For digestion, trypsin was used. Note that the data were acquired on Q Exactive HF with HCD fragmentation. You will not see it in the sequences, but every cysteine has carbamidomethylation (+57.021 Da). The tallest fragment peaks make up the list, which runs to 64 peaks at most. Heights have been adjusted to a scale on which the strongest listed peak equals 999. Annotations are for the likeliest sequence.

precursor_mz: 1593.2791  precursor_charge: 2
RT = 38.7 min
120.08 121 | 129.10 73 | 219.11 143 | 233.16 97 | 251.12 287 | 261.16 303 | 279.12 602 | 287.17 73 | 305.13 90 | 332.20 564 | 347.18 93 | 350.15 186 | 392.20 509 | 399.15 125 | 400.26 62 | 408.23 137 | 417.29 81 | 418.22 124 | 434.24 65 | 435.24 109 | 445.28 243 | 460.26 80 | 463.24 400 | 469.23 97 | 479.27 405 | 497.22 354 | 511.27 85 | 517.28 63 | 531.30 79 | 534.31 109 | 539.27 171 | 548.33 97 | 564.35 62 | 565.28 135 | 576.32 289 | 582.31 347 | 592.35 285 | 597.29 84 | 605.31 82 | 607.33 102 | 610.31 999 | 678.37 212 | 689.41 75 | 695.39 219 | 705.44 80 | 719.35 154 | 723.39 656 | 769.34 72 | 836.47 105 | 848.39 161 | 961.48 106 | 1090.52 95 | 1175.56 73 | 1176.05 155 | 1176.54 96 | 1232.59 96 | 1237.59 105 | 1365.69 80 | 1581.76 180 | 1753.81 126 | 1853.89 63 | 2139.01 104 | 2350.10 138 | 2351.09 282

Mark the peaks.
261.16 [y2], 332.20 [y3], 445.28 [y4], 605.31 [y5], 719.35 [y6], 848.39 [y7], 961.48 [y8], 1090.52 [y9], 1237.59 [y10], 1365.69 [y11], 1581.76 [y13], 1753.81 [y15], 2350.10 [y21], 1175.56 [y21++], 279.12 [b2], 392.20 [b3], 539.27 [b4], 610.31 [b5], 723.39 [b6], 836.47 [b7], 129.10 [y1-H2O], 251.12 [a2], 511.27 [a4], 582.31 [a5], 695.39 [a6], 219.11 [internal-FA], 399.15 [internal-PDGE], 408.23 [internal-FIF], 479.27 [internal-FIFA], 597.29 [internal-PDGEVV], 120.08 [imm(F)], 2351.09 [y21 13C]

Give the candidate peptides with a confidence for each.
MFIFAILPDGEVVGDSEKFEIENCLANK - 99%

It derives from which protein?
Pregnancy zone protein (PZP, P20742), residues 536 to 563.